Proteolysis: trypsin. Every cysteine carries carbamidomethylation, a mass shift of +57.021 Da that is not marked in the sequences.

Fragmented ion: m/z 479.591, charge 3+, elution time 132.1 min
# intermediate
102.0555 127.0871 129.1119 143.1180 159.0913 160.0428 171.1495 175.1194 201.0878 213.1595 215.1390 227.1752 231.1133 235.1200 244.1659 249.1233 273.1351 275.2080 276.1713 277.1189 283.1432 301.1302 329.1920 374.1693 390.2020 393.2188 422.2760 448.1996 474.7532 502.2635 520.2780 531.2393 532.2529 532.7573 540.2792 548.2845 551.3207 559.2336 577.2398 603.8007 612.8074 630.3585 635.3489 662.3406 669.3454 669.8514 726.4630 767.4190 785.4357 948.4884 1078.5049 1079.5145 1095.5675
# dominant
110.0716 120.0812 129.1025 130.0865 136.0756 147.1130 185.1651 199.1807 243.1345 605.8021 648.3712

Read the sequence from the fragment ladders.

A neutral mass of 1435.751 Da follows from the precursor at m/z 479.591 with charge 3+.

y series from the C-terminal end, starting value H2O + H+ (19.018):
y1 147.1130: +128.0952 = K
y2 275.2080: +128.0950 = K
y3 422.2760: +147.0680 = F
y4 551.3207: +129.0447 = E
y5 648.3712: +97.0505 = P
y6 785.4357: +137.0645 = H
y7 948.4884: +163.0527 = Y
y8 1095.5675: +147.0791 = F
MH+ - last y ion: 341.19 = a stretch that the mass alone does not identify

Reading, N- to C-terminus: <gap 341.19>FYHPEFKK (unresolved stretches are given as masses).

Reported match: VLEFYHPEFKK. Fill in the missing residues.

VLE accounts for the 341.19 gap (calc. 341.195).
The peptide's calculated mass is 1435.750 Da.

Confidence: 99%
Labelled peaks: 102.0555 imm E | 110.0716 imm H | 120.0812 imm F | 129.1025 y1-H2O | 130.0865 y1-NH3 | 136.0756 imm Y | 147.1130 y1 | 185.1651 a2 | 213.1595 b2 | 215.1390 internal LE-CO | 235.1200 internal HP | 243.1345 internal LE | 249.1233 internal EF-CO | 273.1351 internal YH-CO | 275.2080 y2 | 276.1713 internal FK | 277.1189 internal EF | 301.1302 internal YH | 374.1693 internal PEF | 390.2020 internal LEF | 393.2188 y6++ | 422.2760 y3 | 448.1996 internal FYH | 474.7532 y7++ | 502.2635 internal PEFK | 548.2845 y8++ | 551.3207 y4 | 577.2398 internal EFYH | 603.8007 y9-H2O++ | 612.8074 y9++ | 630.3585 y5-H2O | 648.3712 y5 | 669.3454 y10++ | 669.8514 y10++ isotope | 767.4190 y6-H2O | 785.4357 y6 | 948.4884 y7 | 1095.5675 y8